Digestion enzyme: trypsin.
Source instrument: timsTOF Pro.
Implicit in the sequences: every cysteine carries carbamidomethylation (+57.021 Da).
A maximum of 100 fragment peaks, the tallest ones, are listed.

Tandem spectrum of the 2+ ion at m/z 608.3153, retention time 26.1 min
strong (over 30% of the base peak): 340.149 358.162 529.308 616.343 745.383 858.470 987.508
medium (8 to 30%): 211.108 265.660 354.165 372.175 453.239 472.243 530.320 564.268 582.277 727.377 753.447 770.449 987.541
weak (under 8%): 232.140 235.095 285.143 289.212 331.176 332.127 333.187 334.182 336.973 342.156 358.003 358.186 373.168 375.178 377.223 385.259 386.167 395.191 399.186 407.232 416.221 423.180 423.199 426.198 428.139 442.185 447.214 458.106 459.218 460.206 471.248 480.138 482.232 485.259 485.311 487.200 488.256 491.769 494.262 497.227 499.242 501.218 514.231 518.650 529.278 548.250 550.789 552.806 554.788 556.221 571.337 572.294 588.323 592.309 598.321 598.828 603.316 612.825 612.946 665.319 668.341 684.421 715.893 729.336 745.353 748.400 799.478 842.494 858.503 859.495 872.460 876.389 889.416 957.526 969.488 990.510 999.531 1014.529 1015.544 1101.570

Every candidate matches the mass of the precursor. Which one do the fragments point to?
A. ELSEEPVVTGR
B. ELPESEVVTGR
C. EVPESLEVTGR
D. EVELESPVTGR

The answer is D. Matched ions (b and y): 2 for A, 2 for B, 4 for C and 10 for D.

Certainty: firm, 99%
Labelled peaks:
- b2-H2O+, 211.108
- y2+, 232.140
- y3+, 333.187
- b3-H2O+, 340.149
- int ELE-H2O, 354.165
- b3+, 358.162
- int ELE, 372.175
- b4-H2O+, 453.239
- b4+, 471.248
- y9-H2O++, 485.259
- y9++, 494.262
- y5+, 529.308
- b5-H2O+, 582.277
- y6-H2O+, 598.321
- y6+, 616.343
- y7-H2O+, 727.377
- y7+, 745.383
- y8+, 858.470
- y9-H2O+, 969.488
- y9+, 987.508